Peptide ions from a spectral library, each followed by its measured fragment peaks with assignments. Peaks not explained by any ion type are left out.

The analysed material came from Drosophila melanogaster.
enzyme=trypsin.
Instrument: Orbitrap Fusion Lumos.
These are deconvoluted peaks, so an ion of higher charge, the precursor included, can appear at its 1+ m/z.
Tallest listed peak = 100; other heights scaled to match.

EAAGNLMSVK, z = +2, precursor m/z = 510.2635
147.113 44 y1
173.092 55 a2
183.077 49 b2-H2O
201.088 41 b2
243.109 32 AGN internal
246.182 36 y2
333.212 62 y3
464.254 57 y4
538.271 45 b6-H2O
577.344 53 y5
748.401 87 y7
819.445 100 y8
Conf.: near certain, 99%

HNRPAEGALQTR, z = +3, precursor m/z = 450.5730
175.119 7 y1
252.109 2 b2
271.152 3 NR internal
276.167 2 y2
288.653 3 b5++
353.177 4 b6++
381.687 5 b7++
391.185 3 b3-NH3
404.227 6 y3
444.574 2 precursor-H2O+++
471.754 2 y9++
473.747 4 b9++
517.310 8 y4
588.351 3 y5
628.337 2 y6-NH3
645.368 12 y6
762.363 2 b7
774.413 5 y7
805.407 2 a8
833.403 14 b8
845.453 2 y8
942.503 10 y9
946.487 2 b9
1098.605 10 y10
1195.626 8 y11-NH3
1212.647 73 y11
1349.709 100 precursor
Conf.: near certain, 99%

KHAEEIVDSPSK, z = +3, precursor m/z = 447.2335
129.103 20 y1-H2O
130.086 16 y1-NH3
147.113 17 y1
234.145 23 y2
266.159 16 b2
331.198 75 y3
418.231 51 y4
467.186 15 HAEE internal
515.243 17 y5-H2O
533.258 100 y5
578.260 13 b5-NH3
595.284 58 b5
632.327 82 y6
708.366 56 b6
Conf.: near certain, 99%

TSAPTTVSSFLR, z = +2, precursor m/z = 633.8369
161.093 7 a2
171.076 34 b2-H2O
171.113 16 PT-CO internal
189.088 13 b2
199.108 18 PT internal
242.114 25 b3-H2O
504.282 59 y9++
609.337 40 y5
708.403 22 y6
809.453 62 y7
910.501 47 y8
1007.550 100 y9
1078.587 18 y10
Conf.: near certain, 99%